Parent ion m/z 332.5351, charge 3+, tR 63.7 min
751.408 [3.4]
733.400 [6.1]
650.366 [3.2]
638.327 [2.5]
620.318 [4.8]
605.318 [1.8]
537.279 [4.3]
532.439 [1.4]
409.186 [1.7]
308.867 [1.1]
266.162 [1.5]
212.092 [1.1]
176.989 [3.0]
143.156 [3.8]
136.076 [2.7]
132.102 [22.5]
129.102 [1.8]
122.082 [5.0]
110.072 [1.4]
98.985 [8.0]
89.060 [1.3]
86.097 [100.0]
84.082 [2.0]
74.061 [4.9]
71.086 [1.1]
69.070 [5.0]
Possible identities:
1. KHGDVITII (firm)
Mods: none
Molecular formula: C45H78N12O13
Calculated monoisotopic mass: 994.5811 Da
Explained intensity: 77%
Backbone bonds with an ion: 5 of 8
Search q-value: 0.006
Residues whose order the peaks leave open: K1-H2, G3-V5
Fragment annotation: [(132.10, "y1+"), (266.16, "b2+"), (537.28, "b5+"), (650.37, "b6+"), (751.41, "b7+"), (733.40, "b7-H2O+"), (409.19, "int HGDV"), (74.06, "immonium T"), (84.08, "immonium K-NH3"), (86.10, "immonium L/I"), (110.07, "immonium H")]

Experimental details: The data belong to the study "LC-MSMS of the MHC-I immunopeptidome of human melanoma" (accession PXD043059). Material from Homo sapiens was analysed. The peptides were measured without protease digestion. Note that the instrument was orbitrap.